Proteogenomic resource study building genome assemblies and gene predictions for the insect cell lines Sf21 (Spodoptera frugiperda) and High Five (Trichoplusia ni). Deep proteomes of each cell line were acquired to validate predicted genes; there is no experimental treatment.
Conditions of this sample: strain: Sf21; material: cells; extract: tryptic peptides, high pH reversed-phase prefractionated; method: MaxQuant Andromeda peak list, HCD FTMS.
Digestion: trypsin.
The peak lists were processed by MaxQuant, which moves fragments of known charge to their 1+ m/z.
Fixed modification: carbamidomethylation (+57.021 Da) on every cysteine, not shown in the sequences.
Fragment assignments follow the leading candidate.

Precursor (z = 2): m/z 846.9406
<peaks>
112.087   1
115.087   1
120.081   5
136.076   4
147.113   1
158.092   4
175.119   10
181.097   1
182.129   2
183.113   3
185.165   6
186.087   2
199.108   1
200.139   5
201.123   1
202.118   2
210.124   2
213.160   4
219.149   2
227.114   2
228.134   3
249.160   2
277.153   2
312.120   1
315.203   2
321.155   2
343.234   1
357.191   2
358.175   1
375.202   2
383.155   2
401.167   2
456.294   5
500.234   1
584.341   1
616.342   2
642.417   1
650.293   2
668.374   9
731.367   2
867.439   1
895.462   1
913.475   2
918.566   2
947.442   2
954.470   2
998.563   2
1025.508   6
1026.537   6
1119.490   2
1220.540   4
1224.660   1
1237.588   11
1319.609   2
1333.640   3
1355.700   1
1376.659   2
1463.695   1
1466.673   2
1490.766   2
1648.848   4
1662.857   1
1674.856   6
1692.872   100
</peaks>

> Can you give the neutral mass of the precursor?
It is 1691.867 Da, since (m/z − 1.00728) × 2 gives that value.

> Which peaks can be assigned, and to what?
175.119,y1 +R
867.439,y7
954.470,y8 +S
1025.508,y9 +A
1237.588,y11 +PD
213.160,b2 +VL
456.294,b4 +SR
668.374,b6 +PD
913.475,b9 +ASS
1224.660,b12 +LPT
1355.700,b13 +M
158.092,y1-NH3
321.155,y2-NH3
650.293,y5-NH3
1376.659,y12-NH3
1463.695,y13-NH3
895.462,b9-H2O
185.165,a2
1692.872,precursor
112.087,R-NH3 immonium
136.076,Y immonium

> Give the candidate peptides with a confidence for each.
VLSRPDASSLPTMYR (confident, 99%)

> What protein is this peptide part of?
Prohibitin (LOC126910725, H6T598, Spodoptera frugiperda), residues 109 to 123 (other genes whose proteins hold it: 1).

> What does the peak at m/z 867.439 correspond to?
Ion: y7. m/z: 867.439. Corresponds to the last 7 residues (SLPTMYR), charge 1+.